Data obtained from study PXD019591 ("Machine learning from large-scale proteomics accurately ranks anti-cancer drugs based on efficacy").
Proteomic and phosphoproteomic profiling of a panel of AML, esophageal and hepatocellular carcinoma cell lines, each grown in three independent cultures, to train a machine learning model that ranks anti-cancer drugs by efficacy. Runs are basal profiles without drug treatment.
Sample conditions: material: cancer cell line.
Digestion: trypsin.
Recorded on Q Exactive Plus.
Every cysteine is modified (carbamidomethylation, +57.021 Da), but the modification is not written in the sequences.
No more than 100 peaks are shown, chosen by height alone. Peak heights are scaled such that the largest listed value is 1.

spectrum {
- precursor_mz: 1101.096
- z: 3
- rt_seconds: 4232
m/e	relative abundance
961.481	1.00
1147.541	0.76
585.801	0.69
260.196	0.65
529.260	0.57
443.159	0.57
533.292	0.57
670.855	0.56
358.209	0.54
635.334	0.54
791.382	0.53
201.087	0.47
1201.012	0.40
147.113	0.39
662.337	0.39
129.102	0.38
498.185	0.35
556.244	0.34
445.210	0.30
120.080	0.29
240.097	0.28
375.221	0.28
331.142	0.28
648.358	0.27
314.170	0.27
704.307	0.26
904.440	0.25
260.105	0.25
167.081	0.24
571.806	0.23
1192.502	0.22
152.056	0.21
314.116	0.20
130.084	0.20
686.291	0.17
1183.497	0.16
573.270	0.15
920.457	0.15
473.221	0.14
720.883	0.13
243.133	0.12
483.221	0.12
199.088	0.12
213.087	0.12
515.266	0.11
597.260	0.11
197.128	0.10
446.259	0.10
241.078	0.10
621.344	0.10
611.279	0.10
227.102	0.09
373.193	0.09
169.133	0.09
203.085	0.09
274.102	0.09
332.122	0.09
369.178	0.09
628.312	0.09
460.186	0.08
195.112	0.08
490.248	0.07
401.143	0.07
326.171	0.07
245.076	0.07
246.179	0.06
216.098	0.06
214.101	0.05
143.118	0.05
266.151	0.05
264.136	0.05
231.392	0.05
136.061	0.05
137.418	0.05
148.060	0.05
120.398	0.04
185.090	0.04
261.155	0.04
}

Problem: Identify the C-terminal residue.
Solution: K, lysine.

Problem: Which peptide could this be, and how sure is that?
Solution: QMAELMPVGDNNFS(+79.97)DS(+79.97)EEGEGLEESADIK
Probability correct: 0.99

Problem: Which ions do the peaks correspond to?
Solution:
immonium F 120.080
y(1)-H2O 129.102
y(1)-NH3 130.084
y(1) 147.113
internal-PV-CO 169.133
internal-PV 197.128
internal-AE 201.087
internal-MA 203.085
internal-EL 243.133
b(2) 260.105
y(2) 260.196
internal-SAD 274.102
b(3)-NH3 314.116
internal-AEL 314.170
b(3) 331.142
internal-PVGD 369.178
y(3) 375.221
internal-GDNN 401.143
b(4)-NH3 443.159
internal-MAEL 445.210
y(4) 446.259
b(4) 460.186
internal-PVGDN 483.221
y(5) 533.292
b(5)-NH3 556.244
b(5) 573.270
internal-PVGDNN 597.260
y(6) 662.337
b(6)-H2O 686.291
b(6) 704.307
y(7) 791.382
y(9) 961.481
y(11) 1147.541